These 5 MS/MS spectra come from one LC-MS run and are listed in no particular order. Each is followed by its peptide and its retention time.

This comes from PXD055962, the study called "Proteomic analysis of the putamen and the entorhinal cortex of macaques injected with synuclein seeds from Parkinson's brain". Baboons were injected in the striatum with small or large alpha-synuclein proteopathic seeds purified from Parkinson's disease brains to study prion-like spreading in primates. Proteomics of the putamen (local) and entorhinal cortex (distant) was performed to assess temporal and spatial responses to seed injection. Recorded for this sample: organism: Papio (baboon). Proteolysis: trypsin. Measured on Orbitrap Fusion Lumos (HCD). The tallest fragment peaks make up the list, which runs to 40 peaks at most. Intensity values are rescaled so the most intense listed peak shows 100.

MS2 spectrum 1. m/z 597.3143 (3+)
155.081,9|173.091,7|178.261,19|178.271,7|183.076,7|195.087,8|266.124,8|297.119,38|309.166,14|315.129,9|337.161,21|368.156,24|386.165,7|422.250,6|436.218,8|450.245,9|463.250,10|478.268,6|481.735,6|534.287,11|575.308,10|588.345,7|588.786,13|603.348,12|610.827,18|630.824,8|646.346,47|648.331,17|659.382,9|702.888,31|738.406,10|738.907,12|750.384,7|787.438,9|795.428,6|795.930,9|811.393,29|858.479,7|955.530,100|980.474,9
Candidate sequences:
* EANALAAGHPAQAAAISAR (99%)
Peak identities:
y10	955.530
y14^2	646.346
b3-H2O	297.119
y15^2	702.888
b4-H2O	368.156
internal-AAGH	337.161
y13^2	610.827
y16^2 iso1	738.907
y16^2	738.406
y12^2	575.308
b3	315.129
y8	787.438
y7	659.382
y17^2 iso1	795.930
internal-GH	195.087
internal-AGH	266.124
b2-H2O	183.076
y6	588.345
b4	386.165
a2	173.091
y9	858.479
y10^2	478.268
y17^2	795.428
Further peaks fit a co-eluting peptide: KFVEVM(+15.99)TEYNATQSK (3+, m/z 597.62): y4 463.250, y5 534.287, b5 603.348, y6 648.331, b6 750.384, y7 811.393, b8 980.474
Recorded at 33.1 min

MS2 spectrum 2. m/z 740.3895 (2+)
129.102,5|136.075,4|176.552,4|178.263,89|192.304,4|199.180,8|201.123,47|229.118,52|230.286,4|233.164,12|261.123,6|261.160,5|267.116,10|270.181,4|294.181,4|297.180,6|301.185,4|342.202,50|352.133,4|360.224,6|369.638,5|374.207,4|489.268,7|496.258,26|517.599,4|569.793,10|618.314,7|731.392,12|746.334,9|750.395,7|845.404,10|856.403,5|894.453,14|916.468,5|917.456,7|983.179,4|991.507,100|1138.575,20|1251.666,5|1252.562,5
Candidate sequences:
* DILFPYIEENVK (99%)
Peak identities:
b8	991.507
b2	229.118
b3	342.202
a2	201.123
y8^2	496.258
y9	1138.575
y7	894.453
internal-LF-CO	233.164
y6	731.392
y9^2	569.793
internal-PYIEEN	746.334
b4	489.268
y5	618.314
internal-PY	261.123
y3	360.224
y10	1251.666
internal-LF	261.160
y1-H2O	129.102
internal-PYI	374.207
immonium Y	136.075
Recorded at 76.8 min

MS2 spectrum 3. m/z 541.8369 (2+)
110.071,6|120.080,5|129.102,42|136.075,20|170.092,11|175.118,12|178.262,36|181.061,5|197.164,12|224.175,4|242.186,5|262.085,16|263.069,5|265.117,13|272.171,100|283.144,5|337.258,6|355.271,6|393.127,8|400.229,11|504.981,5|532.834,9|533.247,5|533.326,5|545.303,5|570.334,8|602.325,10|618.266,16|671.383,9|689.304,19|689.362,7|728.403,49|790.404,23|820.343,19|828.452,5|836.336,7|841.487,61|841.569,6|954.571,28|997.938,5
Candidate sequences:
* KLIGTAVPQR (98%)
Peak identities:
y8	841.487
y7	728.403
y9	954.571
y1	175.118
y3	400.229
y6	671.383
precursor-H2O^2	532.834
y5	570.334
b3	355.271
b3-H2O	337.258
b2	242.186
precursor-NH3^2	533.326
b2-H2O	224.175
Further peaks fit a co-eluting peptide: NM(+15.99)MAAC(+57.02)DPR (2+, m/z 541.21): b2 262.085, y2 272.171, b3 393.127, y5 618.266, y6 689.304, y7 820.343
Recorded at 26.5 min

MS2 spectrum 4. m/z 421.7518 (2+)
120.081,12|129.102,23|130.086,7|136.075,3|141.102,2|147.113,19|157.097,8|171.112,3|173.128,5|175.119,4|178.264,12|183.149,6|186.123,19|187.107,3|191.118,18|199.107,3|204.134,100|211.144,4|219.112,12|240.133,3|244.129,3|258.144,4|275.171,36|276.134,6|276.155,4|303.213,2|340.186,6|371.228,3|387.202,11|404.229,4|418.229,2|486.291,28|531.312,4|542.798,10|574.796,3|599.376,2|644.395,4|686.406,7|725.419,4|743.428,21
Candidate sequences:
* VGSLPLEK (99%)
Peak identities:
y4	486.291
a2	129.102
y7	743.428
y1	147.113
b2	157.097
y1-NH3	130.086
y6	686.406
internal-PLE	340.186
y2-H2O	258.144
y2	276.155
y7-H2O	725.419
b3	244.129
y3-H2O	371.228
y5	599.376
Recorded at 34.1 min

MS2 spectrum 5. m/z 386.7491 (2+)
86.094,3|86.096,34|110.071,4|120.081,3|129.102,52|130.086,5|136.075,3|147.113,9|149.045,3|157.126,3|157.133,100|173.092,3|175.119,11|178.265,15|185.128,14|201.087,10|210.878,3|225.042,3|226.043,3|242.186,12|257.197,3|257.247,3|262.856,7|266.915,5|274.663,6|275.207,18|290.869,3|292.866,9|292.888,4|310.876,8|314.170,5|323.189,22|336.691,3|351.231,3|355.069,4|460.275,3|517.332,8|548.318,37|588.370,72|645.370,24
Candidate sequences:
* AIAEIKK (98%)
Peak identities:
a2	157.133
y5	588.370
y1-H2O	129.102
immonium L/I	86.096
y2	275.207
b2	185.128
internal-IK	242.186
internal-AE	201.087
y1	147.113
y4	517.332
y1-NH3	130.086
internal-IAE	314.170
y6^2	351.231
y2-H2O	257.197
internal-AE-CO	173.092
Recorded at 17.9 min